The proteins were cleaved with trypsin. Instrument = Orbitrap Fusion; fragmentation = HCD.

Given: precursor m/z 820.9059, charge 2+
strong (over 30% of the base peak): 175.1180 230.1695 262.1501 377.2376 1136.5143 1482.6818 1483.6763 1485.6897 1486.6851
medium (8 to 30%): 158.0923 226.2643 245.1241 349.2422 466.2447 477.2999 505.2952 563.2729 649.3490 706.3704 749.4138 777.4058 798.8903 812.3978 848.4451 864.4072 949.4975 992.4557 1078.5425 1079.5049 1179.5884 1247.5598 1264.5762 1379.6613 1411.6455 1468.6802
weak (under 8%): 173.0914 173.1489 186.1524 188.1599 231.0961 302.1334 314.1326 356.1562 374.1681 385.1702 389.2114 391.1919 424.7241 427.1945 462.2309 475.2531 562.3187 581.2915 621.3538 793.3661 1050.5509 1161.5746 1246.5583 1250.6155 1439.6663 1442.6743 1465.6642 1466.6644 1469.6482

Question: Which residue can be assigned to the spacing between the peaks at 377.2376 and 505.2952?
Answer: The residue matching the gap of 128.0576 is glutamine (Q), residue mass 128.0586.

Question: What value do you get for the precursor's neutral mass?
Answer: 1639.797 Da, which is the difference m/z − 1.00728 multiplied by 2.

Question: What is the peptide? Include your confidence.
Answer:
  [TMT6plex]-FQGSGAATETAESR 0.99

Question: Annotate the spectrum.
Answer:
* 158.0923 = y1-NH3
* 173.0914 = int. AT
* 175.1180 = y1
* 230.1695 = cleaved tag
* 231.0961 = int. TE
* 245.1241 = y2-NH3
* 262.1501 = y2
* 302.1334 = int. ATE
* 349.2422 = a1
* 374.1681 = y3-NH3
* 377.2376 = b1
* 391.1919 = y3
* 462.2309 = y4
* 477.2999 = a2
* 505.2952 = b2
* 562.3187 = b3
* 563.2729 = y5
* 621.3538 = a4
* 649.3490 = b4
* 706.3704 = b5
* 749.4138 = a6
* 777.4058 = b6
* 793.3661 = y7
* 812.3978 = parent-NH3++
* 848.4451 = b7
* 864.4072 = y8
* 949.4975 = b8
* 992.4557 = y10
* 1078.5425 = b9
* 1079.5049 = y11
* 1136.5143 = y12
* 1161.5746 = b10-H2O
* 1179.5884 = b10
* 1246.5583 = y13-H2O
* 1247.5598 = y13-NH3
* 1250.6155 = b11
* 1264.5762 = y13
* 1379.6613 = b12

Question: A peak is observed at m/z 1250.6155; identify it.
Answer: Ion: b11. m/z: 1250.6155. Corresponds to the first 11 residues (FQGSGAATETA), charge 1+.

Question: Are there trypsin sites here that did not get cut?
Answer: No missed sites.

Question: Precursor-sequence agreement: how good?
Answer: Theoretical m/z 820.9075; mass error -2.0 ppm.

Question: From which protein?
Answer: Histone-lysine N-methyltransferase SETD1A (SETD1A, O15047), residues 204 to 217.